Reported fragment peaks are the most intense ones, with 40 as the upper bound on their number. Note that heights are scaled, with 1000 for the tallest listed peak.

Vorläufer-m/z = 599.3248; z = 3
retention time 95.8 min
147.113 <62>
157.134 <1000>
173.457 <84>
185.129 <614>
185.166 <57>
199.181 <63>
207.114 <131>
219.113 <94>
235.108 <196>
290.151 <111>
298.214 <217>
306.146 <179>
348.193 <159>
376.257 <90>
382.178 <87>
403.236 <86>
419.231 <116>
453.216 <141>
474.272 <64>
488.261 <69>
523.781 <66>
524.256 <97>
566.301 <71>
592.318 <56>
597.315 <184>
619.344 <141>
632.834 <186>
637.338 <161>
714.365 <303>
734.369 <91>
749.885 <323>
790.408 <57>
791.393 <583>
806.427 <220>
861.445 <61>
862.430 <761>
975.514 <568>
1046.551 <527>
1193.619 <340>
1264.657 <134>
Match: ALLAYAFALAGN[Deamidated]QDTKK, very strong
PTMs: deamidation on N12
Elemental formula: C82H130N20O25
Monoisotopic mass: 1794.9516 Da
Protein's organism: Mus musculus
Fragment annotation:
147.113 <62> y1
157.134 <1000> a2
173.457 <84> n/a
185.129 <614> b2
185.166 <57> n/a
199.181 <63> n/a
207.114 <131> int. AY-CO
219.113 <94> int. AF
235.108 <196> int. AY
290.151 <111> int. AFA
298.214 <217> b3
306.146 <179> int. AYA
348.193 <159> int. LAY
376.257 <90> y3
382.178 <87> int. YAF
403.236 <86> int. AFAL
419.231 <116> int. LAYA
453.216 <141> int. AYAF
474.272 <64> n/a
488.261 <69> y9^2+
523.781 <66> y10^2+
524.256 <97> n/a
566.301 <71> n/a
592.318 <56> n/a
597.315 <184> y11^2+
619.344 <141> y5
632.834 <186> y12^2+
637.338 <161> n/a
714.365 <303> y13^2+
734.369 <91> y6
749.885 <323> y14^2+
790.408 <57> n/a
791.393 <583> y7
806.427 <220> y15^2+
861.445 <61> n/a
862.430 <761> y8
975.514 <568> y9
1046.551 <527> y10
1193.619 <340> y11
1264.657 <134> y12

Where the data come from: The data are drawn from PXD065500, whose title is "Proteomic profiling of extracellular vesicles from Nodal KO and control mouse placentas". Species sampled: Mus musculus. Recorded for this sample: material: placental extracellular vesicles; time: embryonic day 10.5; extract: size exclusion chromatography EVs, gel band. Proteolysis was carried out with trypsin. MS instrument: Orbitrap Fusion.